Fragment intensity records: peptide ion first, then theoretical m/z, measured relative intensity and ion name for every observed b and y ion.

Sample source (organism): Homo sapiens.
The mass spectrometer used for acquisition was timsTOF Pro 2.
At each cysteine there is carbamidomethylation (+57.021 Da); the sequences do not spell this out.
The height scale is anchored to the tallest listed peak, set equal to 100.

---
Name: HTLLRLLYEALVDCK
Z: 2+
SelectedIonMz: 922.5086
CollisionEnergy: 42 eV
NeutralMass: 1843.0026
mz_values: [307.143, 422.170, 521.239, 634.323, 834.403, 1110.550, 1139.657, 1210.694, 1323.778, 1422.847, 1537.874]
intensity_values: [10, 86, 74, 70, 38, 100, 35, 68, 21, 85, 46]
ion: ["y2+", "y3+", "y4+", "y5+", "y7+", "y9+", "b9+", "b10+", "b11+", "b12+", "b13+"]

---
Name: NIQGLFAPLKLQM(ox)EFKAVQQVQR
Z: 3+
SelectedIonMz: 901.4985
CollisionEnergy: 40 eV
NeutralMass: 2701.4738
mz_values: [413.214, 526.298, 530.305, 616.841, 828.469, 938.013, 980.046, 1015.564, 1089.099, 1145.641, 1151.125, 1200.659]
intensity_values: [71, 45, 23, 8, 37, 33, 30, 23, 100, 30, 28, 32]
ion: ["b4+", "b5+", "y4+", "y10++", "y7+", "b16++", "y16++", "y17++", "y18++", "y19++", "b20++", "b21++"]

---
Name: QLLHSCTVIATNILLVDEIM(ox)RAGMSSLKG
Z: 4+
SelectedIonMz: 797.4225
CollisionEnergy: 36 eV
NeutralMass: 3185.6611
mz_values: [242.150, 420.705, 470.239, 526.781, 562.300, 579.325, 612.824, 648.326, 669.845, 705.839, 726.387, 739.356, 750.381, 755.374, 782.929, 811.916, 840.403, 868.458, 906.483, 925.000, 939.472, 982.021, 1032.545, 1052.556, 1068.064, 1123.593, 1124.606, 1166.602, 1224.641, 1224.664, 1338.683, 1410.672, 1435.732, 1622.824]
intensity_values: [42, 32, 36, 32, 37, 21, 20, 27, 33, 22, 43, 12, 22, 23, 29, 44, 38, 100, 23, 32, 28, 30, 26, 16, 44, 18, 23, 12, 55, 34, 23, 6, 14, 6]
ion: ["b2+", "b7++", "b8++", "b9++", "b10++", "b5+", "b11++", "y12++", "b12++", "y13++", "b13++", "b6+", "y8+", "y14++", "b14++", "y15++", "b7+", "y16++", "y9+", "y17++", "b8+", "y18++", "y19++", "b9+", "y20++", "b10+", "y21++", "y11+", "b11+", "y23++", "b12+", "y13+", "b26++", "y15+"]

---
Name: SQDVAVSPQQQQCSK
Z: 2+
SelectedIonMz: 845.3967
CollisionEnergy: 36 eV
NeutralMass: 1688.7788
mz_values: [331.125, 430.193, 501.230, 600.299, 650.293, 687.331, 778.351, 912.442, 1003.463, 1090.495, 1189.563, 1260.600, 1296.618]
intensity_values: [63, 34, 33, 43, 63, 77, 28, 32, 68, 83, 100, 22, 32]
ion: ["b3+", "b4+", "b5+", "b6+", "y5+", "b7+", "y6+", "b9+", "y8+", "y9+", "y10+", "y11+", "b12+"]

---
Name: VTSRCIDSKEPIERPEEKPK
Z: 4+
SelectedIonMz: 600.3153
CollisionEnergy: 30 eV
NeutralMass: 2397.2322
mz_values: [244.166, 372.261, 442.253, 460.219, 501.303, 524.266, 563.317, 588.788, 604.287, 611.843, 676.364, 717.371, 727.398, 740.412, 758.377, 832.398, 841.441, 919.430, 949.475, 1012.542, 1047.525, 1176.568]
intensity_values: [36, 35, 50, 57, 37, 58, 37, 93, 11, 68, 79, 45, 35, 57, 43, 100, 56, 31, 4, 35, 24, 39]
ion: ["y2+", "y3+", "y7++", "b8++", "y4+", "b9++", "y9++", "b10++", "b5+", "y10++", "y11++", "b6+", "y6+", "y12++", "b13++", "b7+", "y14++", "b8+", "b16++", "y8+", "b9+", "b10+"]

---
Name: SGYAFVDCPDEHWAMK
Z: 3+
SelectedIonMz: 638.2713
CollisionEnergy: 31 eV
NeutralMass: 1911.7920
mz_values: [278.153, 308.124, 336.668, 349.190, 379.161, 458.703, 507.229, 526.230, 535.270, 587.244, 625.298, 644.758, 694.292, 767.826, 801.371, 803.345, 884.877, 913.387, 916.398, 1013.451, 1173.482, 1288.509, 1387.577]
intensity_values: [45, 37, 39, 36, 79, 34, 47, 20, 53, 56, 66, 75, 88, 58, 100, 40, 62, 38, 24, 22, 22, 17, 22]
ion: ["y2+", "b3+", "y5++", "y3+", "b4+", "y7++", "y8++", "b5+", "y4+", "y9++", "b6+", "y10++", "y11++", "y12++", "y6+", "y13++", "y14++", "y15++", "y7+", "y8+", "y9+", "y10+", "y11+"]

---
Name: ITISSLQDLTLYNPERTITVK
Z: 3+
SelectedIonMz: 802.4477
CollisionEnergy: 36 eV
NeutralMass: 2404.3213
mz_values: [215.139, 328.223, 347.229, 415.255, 460.313, 502.287, 529.304, 615.371, 667.377, 717.901, 743.430, 774.443, 831.957, 846.504, 858.457, 895.986, 943.557, 952.528, 971.541, 996.044, 1039.560, 1057.600, 1072.589, 1096.102, 1146.626, 1220.663]
intensity_values: [14, 14, 14, 15, 14, 15, 13, 17, 14, 16, 9, 22, 23, 6, 14, 40, 10, 15, 13, 33, 100, 10, 17, 38, 24, 8]
ion: ["b2+", "b3+", "y3+", "b4+", "y4+", "b5+", "y9++", "b6+", "y11++", "y12++", "b7+", "y13++", "y14++", "y7+", "b8+", "y15++", "y8+", "y16++", "b9+", "y17++", "y18++", "y9+", "b10+", "y19++", "y20++", "y10+"]

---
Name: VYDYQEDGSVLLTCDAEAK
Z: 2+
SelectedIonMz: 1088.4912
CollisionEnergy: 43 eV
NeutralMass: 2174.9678
mz_values: [418.230, 669.288, 693.287, 794.335, 798.330, 907.419, 1020.503, 1057.411, 1119.571, 1156.479, 1263.625, 1378.652, 1382.647]
intensity_values: [100, 50, 17, 89, 62, 32, 55, 17, 75, 36, 45, 9, 45]
ion: ["y4+", "b5+", "y6+", "y7+", "b6+", "y8+", "y9+", "b9+", "y10+", "b10+", "y12+", "y13+", "b12+"]